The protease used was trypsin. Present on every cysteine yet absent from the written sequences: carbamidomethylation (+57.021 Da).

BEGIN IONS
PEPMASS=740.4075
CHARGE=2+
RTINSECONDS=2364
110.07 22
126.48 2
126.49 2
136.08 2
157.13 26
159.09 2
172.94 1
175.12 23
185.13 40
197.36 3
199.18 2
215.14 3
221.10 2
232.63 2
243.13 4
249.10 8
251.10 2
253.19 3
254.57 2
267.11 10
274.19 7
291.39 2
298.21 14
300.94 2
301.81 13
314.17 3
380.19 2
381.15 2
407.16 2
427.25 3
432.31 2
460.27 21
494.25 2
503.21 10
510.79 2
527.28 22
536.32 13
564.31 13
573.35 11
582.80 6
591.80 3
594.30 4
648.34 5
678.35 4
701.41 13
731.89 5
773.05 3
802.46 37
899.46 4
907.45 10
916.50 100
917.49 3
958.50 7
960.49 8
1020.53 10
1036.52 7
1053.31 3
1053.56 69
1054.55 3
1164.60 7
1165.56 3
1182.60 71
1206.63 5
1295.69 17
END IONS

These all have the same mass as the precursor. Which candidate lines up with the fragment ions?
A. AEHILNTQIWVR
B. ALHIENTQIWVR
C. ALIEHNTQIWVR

C = ALIEHNTQIWVR. Matched b and y ions by option: 12 for A, 15 for B and 21 for C.

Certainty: confident
Peaks accounted for: 110.07 = immonium H | 157.13 = a2+ | 159.09 = immonium W | 175.12 = y1+ | 185.13 = b2+ | 215.14 = IE-CO internal | 243.13 = IE internal | 249.10 = EH-H2O internal | 267.11 = EH internal | 274.19 = y2+ | 298.21 = b3+ | 380.19 = IEH internal | 381.15 = EHN internal | 427.25 = b4+ | 460.27 = y3+ | 527.28 = y8++ | 536.32 = a5+ | 564.31 = b5+ | 573.35 = y4+ | 582.80 = y9-H2O++ | 591.80 = y9++ | 648.34 = y10++ | 678.35 = b6+ | 701.41 = y5+ | 731.89 = p-NH3++ | 802.46 = y6+ | 899.46 = y7-NH3+ | 907.45 = b8+ | 916.50 = y7+ | 1020.53 = b9+ | 1036.52 = y8-NH3+ | 1053.56 = y8+ | 1164.60 = y9-H2O+ | 1165.56 = y9-NH3+ | 1182.60 = y9+ | 1206.63 = b10+ | 1295.69 = y10+